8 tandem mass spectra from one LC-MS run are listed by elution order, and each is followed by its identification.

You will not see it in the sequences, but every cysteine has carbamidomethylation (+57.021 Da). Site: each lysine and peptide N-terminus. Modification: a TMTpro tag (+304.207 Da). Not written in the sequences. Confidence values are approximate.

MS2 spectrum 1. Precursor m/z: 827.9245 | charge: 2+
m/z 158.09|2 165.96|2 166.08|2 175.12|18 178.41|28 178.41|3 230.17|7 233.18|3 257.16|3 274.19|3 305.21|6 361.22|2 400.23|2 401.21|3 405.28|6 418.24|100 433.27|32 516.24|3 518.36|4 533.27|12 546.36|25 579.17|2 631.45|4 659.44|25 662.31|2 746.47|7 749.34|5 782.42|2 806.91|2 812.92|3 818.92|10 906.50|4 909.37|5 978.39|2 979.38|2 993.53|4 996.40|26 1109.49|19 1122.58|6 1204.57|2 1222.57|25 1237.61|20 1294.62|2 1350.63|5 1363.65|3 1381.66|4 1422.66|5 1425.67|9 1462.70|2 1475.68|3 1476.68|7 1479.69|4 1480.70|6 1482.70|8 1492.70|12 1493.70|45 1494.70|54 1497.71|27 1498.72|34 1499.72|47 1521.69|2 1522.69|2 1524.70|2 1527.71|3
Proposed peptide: QLISCSEDGSVR
Confidence: confident
Monoisotopic mass: 1653.8317 Da
Error: +1.7 ppm
Bonds covered: 11 of 11
Annotation:
ion	m/z
y1	175.12
y2	274.19
y3	361.22
y4	418.24
y5	533.27
y6	662.31
y7	749.34
y8	909.37
y9	996.40
y10	1109.49
y11	1222.57
b1	433.27
b2	546.36
b3	659.44
b4	746.47
b5	906.50
b6	993.53
b7	1122.58
b8	1237.61
b9	1294.62
b10	1381.66
y1-NH3	158.09
y2-NH3	257.16
y4-H2O	400.23
y4-NH3	401.21
y5-NH3	516.24
y9-H2O	978.39
y9-NH3	979.38
y11-H2O	1204.57
b10-H2O	1363.65
a1	405.28
a2	518.36
a3	631.45
parent-H2O++	818.92
whole tag	305.21

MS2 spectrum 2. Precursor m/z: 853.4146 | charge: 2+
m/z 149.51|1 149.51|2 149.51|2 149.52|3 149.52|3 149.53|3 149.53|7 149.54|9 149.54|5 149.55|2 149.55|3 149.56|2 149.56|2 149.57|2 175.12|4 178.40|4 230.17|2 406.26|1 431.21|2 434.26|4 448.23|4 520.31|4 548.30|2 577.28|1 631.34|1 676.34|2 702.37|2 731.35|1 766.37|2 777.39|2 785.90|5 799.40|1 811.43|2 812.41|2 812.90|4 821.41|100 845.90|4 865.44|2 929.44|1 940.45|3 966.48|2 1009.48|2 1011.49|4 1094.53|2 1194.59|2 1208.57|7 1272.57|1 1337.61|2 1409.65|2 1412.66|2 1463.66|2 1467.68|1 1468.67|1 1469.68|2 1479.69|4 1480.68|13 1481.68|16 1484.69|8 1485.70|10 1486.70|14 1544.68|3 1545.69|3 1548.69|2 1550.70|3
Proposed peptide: ENM(ox)AYTVECLR
Confidence: fairly confident
Monoisotopic mass: 1704.8136 Da
Error: +0.6 ppm
Bonds covered: 9 of 10
Annotation:
ion	m/z
y1	175.12
y3	448.23
y4	577.28
y5	676.34
y6	777.39
y7	940.45
y8	1011.49
y10	1272.57
b1	434.26
b2	548.30
b4	766.37
b5	929.44
y3-NH3	431.21
y9-CH4SO	1094.53
y10-CH4SO	1208.57
b3-CH4SO	631.34
b4-CH4SO	702.37
b5-CH4SO	865.44
b6-CH4SO	966.48
b8-CH4SO	1194.59
a1	406.26
a2	520.31
parent-CH4SO++	821.41

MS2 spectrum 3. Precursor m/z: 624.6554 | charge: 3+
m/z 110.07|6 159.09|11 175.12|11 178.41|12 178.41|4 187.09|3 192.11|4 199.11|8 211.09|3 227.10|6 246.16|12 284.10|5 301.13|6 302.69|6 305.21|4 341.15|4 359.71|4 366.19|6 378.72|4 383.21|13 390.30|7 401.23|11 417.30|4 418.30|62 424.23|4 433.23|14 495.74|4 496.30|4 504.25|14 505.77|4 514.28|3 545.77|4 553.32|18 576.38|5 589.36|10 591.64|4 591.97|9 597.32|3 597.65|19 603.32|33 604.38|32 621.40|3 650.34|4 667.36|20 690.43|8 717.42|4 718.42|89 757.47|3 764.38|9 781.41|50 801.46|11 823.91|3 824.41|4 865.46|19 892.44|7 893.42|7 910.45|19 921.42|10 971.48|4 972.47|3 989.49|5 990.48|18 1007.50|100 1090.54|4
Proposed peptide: LWNM(ox)PENNGLHAR
Confidence: confident
Monoisotopic mass: 1870.9433 Da
Error: +0.6 ppm
Bonds covered: 12 of 12
Annotation:
ion	m/z
y1	175.12
y2	246.16
y3	383.21
y3++	192.11
y4	496.30
y5	553.32
y6	667.36
y7	781.41
y8	910.45
y9	1007.50
y9++	504.25
b1	418.30
b2	604.38
b3	718.42
b4	865.46
y3-NH3	366.19
y6-NH3	650.34
y7-NH3	764.38
y8-H2O	892.44
y8-NH3	893.42
y9-H2O	989.49
y9-NH3	990.48
y9-NH3++	495.74
y10-CH4SO	1090.54
b4-CH4SO	801.46
a1	390.30
a2	576.38
a3	690.43
parent-CH4SO+++	603.32
int(PE-CO)	199.11
int(PE)	227.10
int(WN)	301.13
int(PEN)	341.15
imm(H)	110.07
imm(W)	159.09
whole tag	305.21

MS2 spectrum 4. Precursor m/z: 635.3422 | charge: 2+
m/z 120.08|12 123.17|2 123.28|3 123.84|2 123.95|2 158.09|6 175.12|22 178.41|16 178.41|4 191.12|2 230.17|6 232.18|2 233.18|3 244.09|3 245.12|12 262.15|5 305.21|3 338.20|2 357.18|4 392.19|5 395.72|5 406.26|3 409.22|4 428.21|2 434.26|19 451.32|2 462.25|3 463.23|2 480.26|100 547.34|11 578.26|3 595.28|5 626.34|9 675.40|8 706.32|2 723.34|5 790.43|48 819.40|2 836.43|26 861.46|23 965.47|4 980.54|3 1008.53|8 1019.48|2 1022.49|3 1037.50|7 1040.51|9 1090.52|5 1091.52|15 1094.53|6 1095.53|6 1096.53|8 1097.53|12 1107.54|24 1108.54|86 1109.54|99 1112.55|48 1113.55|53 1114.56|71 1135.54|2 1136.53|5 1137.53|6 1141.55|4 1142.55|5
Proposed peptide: ELQDAFSR
Confidence: confident
Monoisotopic mass: 1268.6686 Da
Error: +1.0 ppm
Bonds covered: 7 of 7
Annotation:
ion	m/z
y1	175.12
y2	262.15
y3	409.22
y4	480.26
y5	595.28
y6	723.34
y7	836.43
b1	434.26
b2	547.34
b3	675.40
b4	790.43
b5	861.46
b6	1008.53
y1-NH3	158.09
y2-NH3	245.12
y3-NH3	392.19
y4-H2O	462.25
y4-NH3	463.23
y5-NH3	578.26
y6-NH3	706.32
y7-NH3	819.40
a1	406.26
a6	980.54
parent-H2O++	626.34
int(LQD)	357.18
int(LQDA)	428.21
imm(F)	120.08
whole tag	305.21

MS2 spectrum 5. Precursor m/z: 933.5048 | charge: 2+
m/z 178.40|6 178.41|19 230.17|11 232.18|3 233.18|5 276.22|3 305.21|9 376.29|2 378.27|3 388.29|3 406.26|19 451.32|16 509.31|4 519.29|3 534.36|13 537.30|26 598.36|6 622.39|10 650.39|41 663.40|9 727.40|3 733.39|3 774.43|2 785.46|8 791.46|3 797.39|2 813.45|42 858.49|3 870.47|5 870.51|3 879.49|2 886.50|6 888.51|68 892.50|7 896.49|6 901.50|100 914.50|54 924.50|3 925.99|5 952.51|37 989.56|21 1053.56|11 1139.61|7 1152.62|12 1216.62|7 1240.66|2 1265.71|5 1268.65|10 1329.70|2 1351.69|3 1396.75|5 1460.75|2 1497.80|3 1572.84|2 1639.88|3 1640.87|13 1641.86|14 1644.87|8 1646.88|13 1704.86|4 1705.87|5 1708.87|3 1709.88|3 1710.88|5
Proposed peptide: TMLYTPQEM(ox)K
Confidence: confident
Monoisotopic mass: 1864.9924 Da
Error: +1.4 ppm
Bonds covered: 8 of 9
Annotation:
ion	m/z
y1	451.32
y2	598.36
y3	727.40
y5	952.51
y6	1053.56
y7	1216.62
y8	1329.70
y9	1460.75
b1	406.26
b2	537.30
b3	650.39
b4	813.45
b5	914.50
b7	1139.61
b8	1268.65
y2-CH4SO	534.36
y3-CH4SO	663.40
y4-CH4SO	791.46
y5-CH4SO	888.51
y6-CH4SO	989.56
y7-CH4SO	1152.62
y8-CH4SO	1265.71
y9-CH4SO	1396.75
b2-H2O	519.29
b5-H2O	896.49
b9-CH4SO	1351.69
a1	378.27
a2	509.31
a3	622.39
a4	785.46
a5	886.50
a8	1240.66
parent-CH4SO++	901.50
parent-H2O++	924.50
whole tag	305.21

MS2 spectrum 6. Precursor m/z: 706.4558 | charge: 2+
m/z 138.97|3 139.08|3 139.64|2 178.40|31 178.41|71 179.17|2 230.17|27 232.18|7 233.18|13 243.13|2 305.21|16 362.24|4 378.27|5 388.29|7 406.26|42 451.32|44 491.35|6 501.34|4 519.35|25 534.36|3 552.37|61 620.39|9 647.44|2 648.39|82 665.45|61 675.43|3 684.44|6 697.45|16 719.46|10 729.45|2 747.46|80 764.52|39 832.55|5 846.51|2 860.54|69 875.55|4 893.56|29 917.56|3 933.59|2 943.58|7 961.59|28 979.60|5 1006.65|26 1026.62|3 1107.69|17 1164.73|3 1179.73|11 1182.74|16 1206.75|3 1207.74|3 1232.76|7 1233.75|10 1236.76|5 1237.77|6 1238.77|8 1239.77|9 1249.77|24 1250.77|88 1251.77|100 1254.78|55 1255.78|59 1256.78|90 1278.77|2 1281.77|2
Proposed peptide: TLEVLTK
Confidence: confident
Monoisotopic mass: 1410.8943 Da
Error: +1.9 ppm
Bonds covered: 6 of 6
Annotation:
ion	m/z
y1	451.32
y2	552.37
y3	665.45
y4	764.52
y5	893.56
y6	1006.65
b1	406.26
b2	519.35
b3	648.39
b4	747.46
b5	860.54
b6	961.59
y2-H2O	534.36
y3-H2O	647.44
y5-H2O	875.55
b2-H2O	501.34
b4-H2O	729.45
b6-H2O	943.58
a1	378.27
a2	491.35
a3	620.39
a4	719.46
a5	832.55
a6	933.59
parent-H2O++	697.45
int(LE)	243.13
whole tag	305.21

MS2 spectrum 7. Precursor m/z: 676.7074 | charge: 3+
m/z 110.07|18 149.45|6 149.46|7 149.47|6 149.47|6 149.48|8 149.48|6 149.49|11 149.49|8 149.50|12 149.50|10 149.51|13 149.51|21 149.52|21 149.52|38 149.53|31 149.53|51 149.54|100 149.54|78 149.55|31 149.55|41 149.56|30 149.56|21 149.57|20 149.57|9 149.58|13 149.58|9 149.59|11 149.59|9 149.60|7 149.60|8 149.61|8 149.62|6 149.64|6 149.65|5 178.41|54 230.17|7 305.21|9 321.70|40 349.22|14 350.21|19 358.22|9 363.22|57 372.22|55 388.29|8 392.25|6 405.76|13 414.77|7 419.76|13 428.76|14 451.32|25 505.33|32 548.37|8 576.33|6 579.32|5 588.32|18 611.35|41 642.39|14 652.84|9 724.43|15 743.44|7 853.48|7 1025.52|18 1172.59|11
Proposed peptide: SLHTLFGDELCK
Confidence: confident
Monoisotopic mass: 2027.1007 Da
Error: -0.2 ppm
Bonds covered: 10 of 11
Annotation:
ion	m/z
y1	451.32
y2	611.35
y3	724.43
y4	853.48
y6	1025.52
y7	1172.59
b1	392.25
b2	505.33
b3	642.39
b3++	321.70
b4	743.44
b4++	372.22
b5++	428.76
b8++	588.32
b9++	652.84
b4-H2O++	363.22
b5-H2O++	419.76
b8-H2O++	579.32
imm(H)	110.07
whole tag	305.21

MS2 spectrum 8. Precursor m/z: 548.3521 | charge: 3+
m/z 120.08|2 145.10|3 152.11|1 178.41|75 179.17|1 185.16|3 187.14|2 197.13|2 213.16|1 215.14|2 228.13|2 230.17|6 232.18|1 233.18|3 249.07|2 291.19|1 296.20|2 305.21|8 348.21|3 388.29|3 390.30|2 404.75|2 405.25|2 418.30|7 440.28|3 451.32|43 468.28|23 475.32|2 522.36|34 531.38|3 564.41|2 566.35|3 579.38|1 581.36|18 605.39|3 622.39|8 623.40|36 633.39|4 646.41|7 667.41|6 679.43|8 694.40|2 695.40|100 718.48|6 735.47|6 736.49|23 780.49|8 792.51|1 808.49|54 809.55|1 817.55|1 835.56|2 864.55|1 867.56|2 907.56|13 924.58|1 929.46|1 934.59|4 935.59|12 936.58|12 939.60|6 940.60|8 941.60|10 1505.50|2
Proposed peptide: YLNIVLTAK
Confidence: confident
Monoisotopic mass: 1642.0315 Da
Error: +1.8 ppm
Bonds covered: 8 of 8
Annotation:
ion	m/z
y1	451.32
y2	522.36
y3	623.40
y4	736.49
y5	835.56
b1	468.28
b2	581.36
b3	695.40
b4	808.49
b5	907.56
y3-H2O	605.39
y4-H2O	718.48
y5-H2O	817.55
y8-H2O++	579.38
a1	440.28
a3	667.41
a4	780.49
int(IV-CO)	185.16
int(LT-CO)	187.14
int(LT-H2O)	197.13
int(IV)	213.16
int(LT)	215.14
int(LN)	228.13
whole tag	305.21

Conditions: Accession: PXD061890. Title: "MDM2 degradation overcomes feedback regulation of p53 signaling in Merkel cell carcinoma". The sample originates from Homo sapiens. Digestion: trypsin. The instrument in this experiment was Orbitrap Fusion Lumos; ions were fragmented by HCD.